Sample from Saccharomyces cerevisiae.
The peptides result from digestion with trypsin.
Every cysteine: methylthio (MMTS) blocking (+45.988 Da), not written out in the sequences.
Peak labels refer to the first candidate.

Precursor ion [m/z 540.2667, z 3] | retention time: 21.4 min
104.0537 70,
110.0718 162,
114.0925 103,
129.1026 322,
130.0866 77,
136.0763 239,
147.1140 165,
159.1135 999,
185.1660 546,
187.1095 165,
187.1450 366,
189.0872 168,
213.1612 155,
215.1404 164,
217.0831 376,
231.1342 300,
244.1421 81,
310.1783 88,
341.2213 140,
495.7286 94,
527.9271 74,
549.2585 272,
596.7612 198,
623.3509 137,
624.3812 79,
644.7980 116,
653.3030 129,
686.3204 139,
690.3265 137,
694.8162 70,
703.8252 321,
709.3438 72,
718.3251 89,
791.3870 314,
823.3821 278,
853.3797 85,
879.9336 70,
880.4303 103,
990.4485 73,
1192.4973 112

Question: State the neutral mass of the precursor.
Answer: With 1.00728 as the proton mass, (m/z − 1.00728) × 3 = 1617.778 Da.

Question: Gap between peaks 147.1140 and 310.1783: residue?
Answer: Difference 163.0643, in line with tyrosine (Y) (residue mass 163.0633).

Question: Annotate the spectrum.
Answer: 147.1140 y1; 310.1783 y2; 690.3265 y5; 990.4485 y7; 495.7286 y7 2+; 596.7612 y9 2+; 653.3030 y10 2+; 703.8252 y11 2+; 213.1612 b2; 129.1026 y1-H2O; 130.0866 y1-NH3; 694.8162 y11-H2O 2+; 185.1660 a2; 110.0718 imm H; 136.0763 imm Y

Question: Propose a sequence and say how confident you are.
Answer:
1. VITLSDHYHENYK, probability 0.99

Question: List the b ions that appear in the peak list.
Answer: b2.